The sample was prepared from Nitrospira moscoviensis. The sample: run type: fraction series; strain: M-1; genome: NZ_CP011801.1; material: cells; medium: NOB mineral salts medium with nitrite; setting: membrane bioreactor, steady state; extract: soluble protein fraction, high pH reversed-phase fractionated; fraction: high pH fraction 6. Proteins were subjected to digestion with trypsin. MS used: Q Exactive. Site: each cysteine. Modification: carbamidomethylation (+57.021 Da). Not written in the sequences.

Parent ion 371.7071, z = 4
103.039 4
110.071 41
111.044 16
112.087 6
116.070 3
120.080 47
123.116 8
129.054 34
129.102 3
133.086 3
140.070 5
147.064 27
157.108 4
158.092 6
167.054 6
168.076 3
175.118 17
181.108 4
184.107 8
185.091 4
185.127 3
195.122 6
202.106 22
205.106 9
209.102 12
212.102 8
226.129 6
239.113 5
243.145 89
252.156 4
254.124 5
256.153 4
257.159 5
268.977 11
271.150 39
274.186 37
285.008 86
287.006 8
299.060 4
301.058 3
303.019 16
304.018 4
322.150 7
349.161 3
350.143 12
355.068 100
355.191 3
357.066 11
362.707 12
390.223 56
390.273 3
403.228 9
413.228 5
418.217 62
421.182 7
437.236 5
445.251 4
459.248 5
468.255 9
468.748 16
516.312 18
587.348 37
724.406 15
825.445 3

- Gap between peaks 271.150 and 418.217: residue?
  A residue mass of 147.068, that of phenylalanine (F), matches the observed gap of 147.067.

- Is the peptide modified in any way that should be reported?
  No, nothing to report.

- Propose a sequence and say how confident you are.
  RNFIQTHALEVR, almost certain

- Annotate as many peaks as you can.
  b(3) at 418.22, a(3) at 390.22, imm F at 120.08, imm H at 110.07, b(2) at 271.15, y(5) at 587.35, y(2) at 274.19, y(4) at 516.31, y(1) at 175.12, y(8)-NH3 2+ at 468.75, y(6) at 724.41, y(6) 2+ at 362.71, HA internal at 209.10, y(3) at 403.23, y(8)-H2O 2+ at 468.26, y(1)-NH3 at 158.09, imm R-NH3 at 112.09, y(2)-NH3 at 257.16, y(7) 2+ at 413.23, b(2)-NH3 at 254.12, b(11) 3+ at 437.24, TH internal at 239.11, y(1)-H2O at 157.11, HA-CO internal at 181.11, AL internal at 185.13, y(7) at 825.45